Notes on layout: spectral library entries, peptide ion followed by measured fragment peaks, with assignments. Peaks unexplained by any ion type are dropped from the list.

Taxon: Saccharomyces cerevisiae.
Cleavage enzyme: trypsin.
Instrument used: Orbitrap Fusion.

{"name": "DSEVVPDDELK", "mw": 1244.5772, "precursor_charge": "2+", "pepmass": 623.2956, "mz_array": [129.102, 130.086, 147.112, 175.071, 185.056, 199.070, 203.066, 217.080, 229.118, 314.098, 328.114, 332.109, 358.676, 371.229, 403.182, 413.167, 431.177, 457.157, 504.268, 570.240, 698.335, 716.347, 797.400, 815.415, 914.482, 1043.517], "intensity_array": [14, 7, 14, 11, 10, 7, 10, 4, 5, 51, 7, 39, 7, 5, 5, 8, 26, 17, 10, 12, 5, 100, 3, 45, 16, 5], "assignment": ["y1-18", "y1-17", "y1", "a2", "b2-18", "internal SE-18", "b2", "internal SE", "internal EV", "b3-18", "internal PDD", "b3", "y6^2", "y3-18", "a4", "b4-18", "b4", "internal PDDE", "y4", "internal PDDEL", "y6-18", "y6", "y7-18", "y7", "y8", "y9"]}
Posterior probability: 99%

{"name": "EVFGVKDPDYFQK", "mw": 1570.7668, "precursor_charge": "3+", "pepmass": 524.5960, "mz_array": [136.075, 138.092, 147.112, 201.123, 205.097, 211.108, 229.118, 244.130, 257.160, 258.144, 275.170, 276.133, 293.151, 358.176, 376.148, 400.219, 415.195, 422.237, 439.199, 456.207, 512.239, 520.758, 585.304, 598.802, 672.336, 700.326, 757.397, 797.382, 912.413, 969.451], "intensity_array": [49, 10, 21, 100, 13, 10, 13, 13, 9, 26, 10, 10, 13, 22, 13, 13, 11, 22, 13, 13, 12, 26, 38, 24, 35, 18, 40, 97, 47, 12], "assignment": ["Imm-Y", "y2^2", "y1", "a2", "internal FG", "b2-18", "b2", "internal KD", "y2-18", "y2-17", "y2", "internal FQ", "y4^2", "b3-18", "internal PDY", "internal GVKD", "b4-18", "y3", "internal YFQ", "internal KDPD", "y8-17^2", "y8^2", "y4", "y10^2", "y11^2", "y5", "b7-18", "y6", "y7", "b9-18"]}
Posterior probability: 99%

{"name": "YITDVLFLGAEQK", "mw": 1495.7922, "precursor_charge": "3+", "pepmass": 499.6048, "mz_array": [129.102, 130.085, 136.075, 147.112, 240.098, 249.160, 257.160, 258.108, 258.144, 275.171, 277.155, 316.151, 493.230, 532.273, 592.298, 645.356, 792.426], "intensity_array": [27, 21, 31, 38, 9, 29, 6, 14, 15, 10, 12, 17, 23, 100, 30, 38, 21], "assignment": ["y1-18", "y1-17", "Imm-Y", "y1", "internal GAE-18", "a2", "y2-18", "internal GAE", "y2-17", "y2", "b2", "internal TDV", "b4", "y5", "b5", "y6", "y7"]}
Posterior probability: 99%

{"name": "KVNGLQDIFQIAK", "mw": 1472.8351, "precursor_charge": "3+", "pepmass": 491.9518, "mz_array": [129.102, 130.086, 147.112, 172.072, 201.123, 210.160, 218.150, 229.119, 244.094, 276.134, 285.157, 331.235, 376.185, 381.223, 382.210, 389.218, 399.236, 441.281, 442.266, 459.291, 484.326, 504.245, 512.321, 606.361, 640.385, 719.447, 738.379, 755.406, 817.437, 834.469, 945.507], "intensity_array": [35, 13, 26, 8, 36, 7, 29, 11, 17, 72, 20, 29, 12, 9, 15, 28, 27, 11, 16, 16, 11, 13, 46, 100, 9, 8, 17, 76, 10, 34, 10], "assignment": ["y1-18", "y1-17", "y1", "internal NG", "y2-17", "b2-18", "y2", "internal DI", "internal QD", "internal FQ", "internal NGL", "y3", "internal DIF", "b4-18", "b4-17", "internal IFQ", "b4", "y4-18", "y4-17", "y4", "a5", "internal QDIF", "b5", "y5", "b6", "y6", "b7-17", "b7", "y7-17", "y7", "y8-17"]}
Posterior probability: 99%